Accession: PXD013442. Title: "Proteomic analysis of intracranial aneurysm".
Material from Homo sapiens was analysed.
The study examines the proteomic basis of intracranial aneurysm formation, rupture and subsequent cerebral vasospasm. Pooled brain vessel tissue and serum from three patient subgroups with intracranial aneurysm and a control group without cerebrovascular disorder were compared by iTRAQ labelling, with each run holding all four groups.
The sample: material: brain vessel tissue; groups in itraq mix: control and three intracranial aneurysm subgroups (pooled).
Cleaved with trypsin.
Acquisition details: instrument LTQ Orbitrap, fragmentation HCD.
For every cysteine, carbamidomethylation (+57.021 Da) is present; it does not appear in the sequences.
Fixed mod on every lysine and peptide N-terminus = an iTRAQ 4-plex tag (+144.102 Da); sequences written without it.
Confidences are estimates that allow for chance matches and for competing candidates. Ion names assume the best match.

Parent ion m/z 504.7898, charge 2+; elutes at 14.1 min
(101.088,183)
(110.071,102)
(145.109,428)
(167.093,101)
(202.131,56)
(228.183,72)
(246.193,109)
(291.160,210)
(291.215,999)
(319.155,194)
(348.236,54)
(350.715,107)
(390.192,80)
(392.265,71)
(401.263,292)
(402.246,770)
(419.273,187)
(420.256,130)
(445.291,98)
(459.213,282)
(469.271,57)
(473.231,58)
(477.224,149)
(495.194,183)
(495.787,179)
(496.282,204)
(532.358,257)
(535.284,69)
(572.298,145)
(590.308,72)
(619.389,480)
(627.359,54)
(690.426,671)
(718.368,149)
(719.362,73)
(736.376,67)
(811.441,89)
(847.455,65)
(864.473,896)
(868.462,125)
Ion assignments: 291.215 [y1], 419.273 [y2], 619.389 [y4], 202.131 [b1], 390.192 [b3], 590.308 [b5], 718.368 [b6], 401.263 [y2-H2O], 402.246 [y2-NH3], 473.231 [b4-H2O], 572.298 [b5-H2O], 495.787 [precursor-H2O++], 496.282 [precursor-NH3++], 145.109 [tag ion]
Candidate peptides:
1. GMGTVQK (confidence 95%)
Formula: C37[13C]6H77N11[15N]2O12S
Mass error: -2.7 ppm
Explained intensity: 48%
Bonds covered: 4 of 6
Organism: Homo sapiens